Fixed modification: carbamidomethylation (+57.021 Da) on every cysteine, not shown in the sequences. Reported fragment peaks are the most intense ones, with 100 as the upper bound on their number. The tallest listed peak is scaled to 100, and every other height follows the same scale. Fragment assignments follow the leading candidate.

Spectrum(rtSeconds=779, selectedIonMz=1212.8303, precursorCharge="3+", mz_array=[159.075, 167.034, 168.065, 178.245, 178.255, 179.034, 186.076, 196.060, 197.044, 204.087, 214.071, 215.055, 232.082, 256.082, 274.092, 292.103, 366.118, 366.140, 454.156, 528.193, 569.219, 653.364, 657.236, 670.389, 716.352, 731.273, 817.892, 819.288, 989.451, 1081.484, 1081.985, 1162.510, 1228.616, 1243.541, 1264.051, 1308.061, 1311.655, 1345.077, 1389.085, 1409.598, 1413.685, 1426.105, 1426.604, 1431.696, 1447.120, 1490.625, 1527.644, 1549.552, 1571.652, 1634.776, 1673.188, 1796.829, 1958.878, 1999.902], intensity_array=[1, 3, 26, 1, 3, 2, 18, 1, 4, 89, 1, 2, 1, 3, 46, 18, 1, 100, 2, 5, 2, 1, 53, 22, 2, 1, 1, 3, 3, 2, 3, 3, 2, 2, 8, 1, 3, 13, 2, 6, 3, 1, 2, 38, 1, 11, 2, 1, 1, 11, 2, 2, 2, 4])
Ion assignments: nothing assigned
Call: none found
Observed mass: 3635.469 Da

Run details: Biological source: Homo sapiens. The sample: material: blood plasma IgG; clinical group: healthy control. Proteolysis was carried out with trypsin. Recorded with HCD fragmentation (instrument: Orbitrap Fusion Lumos).